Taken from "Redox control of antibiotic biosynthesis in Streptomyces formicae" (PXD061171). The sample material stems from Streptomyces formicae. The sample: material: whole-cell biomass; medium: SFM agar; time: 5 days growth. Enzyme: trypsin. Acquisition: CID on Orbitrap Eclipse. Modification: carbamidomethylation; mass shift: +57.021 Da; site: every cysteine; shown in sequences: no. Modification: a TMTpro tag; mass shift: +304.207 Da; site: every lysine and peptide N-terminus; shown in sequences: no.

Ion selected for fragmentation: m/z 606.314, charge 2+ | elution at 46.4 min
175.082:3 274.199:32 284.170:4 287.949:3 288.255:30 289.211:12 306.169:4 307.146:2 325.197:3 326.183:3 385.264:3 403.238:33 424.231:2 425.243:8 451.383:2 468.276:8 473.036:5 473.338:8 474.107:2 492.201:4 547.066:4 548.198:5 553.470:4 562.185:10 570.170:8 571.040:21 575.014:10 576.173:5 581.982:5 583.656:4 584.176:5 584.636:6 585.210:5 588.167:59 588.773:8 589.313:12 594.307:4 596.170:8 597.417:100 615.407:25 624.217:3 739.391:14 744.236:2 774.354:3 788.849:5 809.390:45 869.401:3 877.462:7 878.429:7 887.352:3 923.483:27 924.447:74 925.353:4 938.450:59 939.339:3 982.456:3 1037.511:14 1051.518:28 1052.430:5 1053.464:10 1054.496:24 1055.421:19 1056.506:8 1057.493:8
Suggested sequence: YEPDEVR
Probability correct: 0.99
Modified residues: only the fixed ones; Chemical formula: C47[13C]7H83N11[15N]2O18; Calculated mass: 1210.6155 Da; Explained intensity: 19%; Bonds covered: 4 of 6; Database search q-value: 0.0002; Protein: ATP/GTP-binding protein (KY5_7163, A0A291QKF9); Protein positions: 145-151; Order not shown by the fragments: E2-D4
Annotated peaks: 403.238 (y3); 468.276 (b1); 809.390 (b4); 938.450 (b5); 1037.511 (b6)